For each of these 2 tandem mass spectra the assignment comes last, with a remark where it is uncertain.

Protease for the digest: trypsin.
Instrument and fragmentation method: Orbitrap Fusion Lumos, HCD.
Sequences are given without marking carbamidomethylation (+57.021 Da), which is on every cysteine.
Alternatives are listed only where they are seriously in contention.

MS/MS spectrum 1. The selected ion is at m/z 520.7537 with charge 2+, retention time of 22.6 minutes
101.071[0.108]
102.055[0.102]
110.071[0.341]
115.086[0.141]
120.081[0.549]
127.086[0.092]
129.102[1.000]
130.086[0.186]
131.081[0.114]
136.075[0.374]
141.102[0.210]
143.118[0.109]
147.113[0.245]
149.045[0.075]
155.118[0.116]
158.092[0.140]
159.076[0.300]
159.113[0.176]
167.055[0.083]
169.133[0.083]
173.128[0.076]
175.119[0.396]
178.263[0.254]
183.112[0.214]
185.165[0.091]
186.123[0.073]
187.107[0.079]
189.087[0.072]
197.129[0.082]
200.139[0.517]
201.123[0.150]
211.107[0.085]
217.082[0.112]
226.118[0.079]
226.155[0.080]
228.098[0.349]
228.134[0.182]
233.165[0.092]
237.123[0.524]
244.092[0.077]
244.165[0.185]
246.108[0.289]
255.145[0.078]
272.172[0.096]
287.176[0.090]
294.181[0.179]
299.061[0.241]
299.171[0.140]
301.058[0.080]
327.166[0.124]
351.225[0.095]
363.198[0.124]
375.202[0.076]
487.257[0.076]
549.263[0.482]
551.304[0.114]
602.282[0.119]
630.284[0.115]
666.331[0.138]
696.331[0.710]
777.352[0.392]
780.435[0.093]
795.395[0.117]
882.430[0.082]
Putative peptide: TGSVFGESTR (very high, 99%)
Monoisotopic mass: 1039.4934 Da
Precursor error: -0.6 ppm
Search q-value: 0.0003
Order not shown by the fragments: T1-G2, F5-G6, S8-T9
Peak annotations:
696.331 → y6
120.081 → imm(F)
549.263 → b6
175.119 → y1
228.098 → b3-H2O
159.076 → b2
246.108 → b3
158.092 → y1-NH3
363.198 → y3
327.166 → b4-H2O
795.395 → y7
131.081 → a2
102.055 → imm(E)
882.430 → y8

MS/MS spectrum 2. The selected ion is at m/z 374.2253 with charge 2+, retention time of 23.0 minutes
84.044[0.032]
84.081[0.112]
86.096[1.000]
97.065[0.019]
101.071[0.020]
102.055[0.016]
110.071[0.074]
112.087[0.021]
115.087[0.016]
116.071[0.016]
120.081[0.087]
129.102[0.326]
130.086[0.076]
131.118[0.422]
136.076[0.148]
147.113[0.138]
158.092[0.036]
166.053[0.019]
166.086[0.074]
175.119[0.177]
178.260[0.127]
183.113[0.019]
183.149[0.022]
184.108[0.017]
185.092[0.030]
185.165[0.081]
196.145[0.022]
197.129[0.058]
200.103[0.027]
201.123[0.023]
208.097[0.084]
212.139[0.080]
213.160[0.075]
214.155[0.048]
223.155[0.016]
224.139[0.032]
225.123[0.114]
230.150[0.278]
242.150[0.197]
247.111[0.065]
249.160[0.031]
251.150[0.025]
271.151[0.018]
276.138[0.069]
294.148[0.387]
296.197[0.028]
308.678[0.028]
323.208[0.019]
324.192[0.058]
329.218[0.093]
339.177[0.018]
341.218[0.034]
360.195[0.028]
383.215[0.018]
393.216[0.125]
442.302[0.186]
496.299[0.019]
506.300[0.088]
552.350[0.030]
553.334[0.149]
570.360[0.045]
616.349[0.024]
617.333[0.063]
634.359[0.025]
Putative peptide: not identified